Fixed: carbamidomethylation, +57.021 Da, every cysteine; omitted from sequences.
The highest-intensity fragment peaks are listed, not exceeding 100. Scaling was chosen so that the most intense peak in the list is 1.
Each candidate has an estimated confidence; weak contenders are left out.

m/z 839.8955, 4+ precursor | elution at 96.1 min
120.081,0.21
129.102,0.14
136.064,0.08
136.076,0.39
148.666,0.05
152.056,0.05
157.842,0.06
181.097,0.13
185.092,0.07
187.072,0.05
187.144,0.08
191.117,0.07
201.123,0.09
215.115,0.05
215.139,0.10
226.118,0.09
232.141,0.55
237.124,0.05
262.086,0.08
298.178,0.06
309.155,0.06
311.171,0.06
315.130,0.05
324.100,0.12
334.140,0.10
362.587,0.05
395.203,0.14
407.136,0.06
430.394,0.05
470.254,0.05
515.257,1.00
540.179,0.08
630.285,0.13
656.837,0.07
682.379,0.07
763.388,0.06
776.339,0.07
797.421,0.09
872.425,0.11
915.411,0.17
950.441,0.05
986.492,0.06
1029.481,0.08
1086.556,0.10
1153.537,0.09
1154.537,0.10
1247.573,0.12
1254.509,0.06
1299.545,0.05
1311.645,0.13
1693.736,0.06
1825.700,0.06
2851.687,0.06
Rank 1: VEKDEQGEITTIYCTYDPQTLNKDPADGR
Reliability: strong
Alternatives: none
Mods: only the fixed ones
Molecular formula: C142H222N38O54S
Share of listed intensity explained: 53%
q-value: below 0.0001
Protein match: Glutamine--tRNA ligase (glnS, B4EV71)
Protein positions: 423-451
Species: Proteus mirabilis
Residues whose order the peaks leave open: V1-E8, I9-Q19, T20-L21, N22-K23, P25-D27, G28-R29
Assigned peaks:
y5 515.257
y2 232.141
imm. Y 136.076
b8 915.411
y6 630.285
int(YC) 324.100
y8 872.425
y10 1086.556
int(IT) 215.139
a2 201.123
int(PQ) 226.118
int(IT-CO) 187.144
int(CT) 262.086
int(CTYD) 540.179
y2-NH3 215.115
int(EQG) 315.130
int(GE) 187.072

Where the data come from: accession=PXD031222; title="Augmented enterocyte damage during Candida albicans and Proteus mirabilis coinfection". Species in the dataset: Candida albicans and Proteus mirabilis HI4320. Experimental condition: strain: HI4320; medium: KBM cell culture medium; treatment: none (unconditioned medium); time: 5 h. The proteins underwent trypsin digestion. The instrument was Q Exactive HF.